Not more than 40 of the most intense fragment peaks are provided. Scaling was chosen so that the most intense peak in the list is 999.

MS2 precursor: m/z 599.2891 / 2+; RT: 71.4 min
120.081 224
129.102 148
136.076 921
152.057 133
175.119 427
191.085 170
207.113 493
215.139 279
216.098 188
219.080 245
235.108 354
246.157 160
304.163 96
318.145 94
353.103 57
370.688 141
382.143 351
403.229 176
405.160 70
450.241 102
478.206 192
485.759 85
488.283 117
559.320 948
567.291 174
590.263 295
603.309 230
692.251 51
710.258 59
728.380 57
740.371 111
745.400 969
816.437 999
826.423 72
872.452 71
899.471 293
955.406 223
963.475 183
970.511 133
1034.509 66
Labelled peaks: y1 175.119, y2 304.163, y3 403.229, y5 559.320, y6 745.400, y7 816.437, y8 963.475, y9 1034.509, b2 235.108, b3 382.143, y6-NH3 728.380, y8-CH4SO 899.471, y9-CH4SO 970.511, b3-CH4SO 318.145, a2 207.113, precursor-CH4SO++ 567.291, internal AM[+15.9949]-CO 191.085, internal AM[+15.9949] 219.080, internal M[+15.9949]AW 405.160, imm(Y) 136.076
Rank 1: YAM[+15.9949]AWGVVER (99%)
Mods: oxidation on M3
Molecular formula: C54H80N14O15S
Calculated monoisotopic mass: 1196.5648 Da
Precursor mass error: -1.0 ppm
Explained intensity: 71%
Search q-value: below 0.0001
Taxon: Homo sapiens
Observed mass: 1196.564 Da
Residues the ladder does not order: G6-V7

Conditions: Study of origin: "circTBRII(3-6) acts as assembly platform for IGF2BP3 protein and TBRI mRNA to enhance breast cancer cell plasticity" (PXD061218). organism=Homo sapiens. Sample conditions: strain: MDA-MB-231; material: cell lysate; extract: RNA pull-down with biotinylated antisense probe, on-bead tryptic digest. Proteins were subjected to digestion with trypsin. Mass spectrometer: Orbitrap Exploris 480. Fragmentation method: HCD.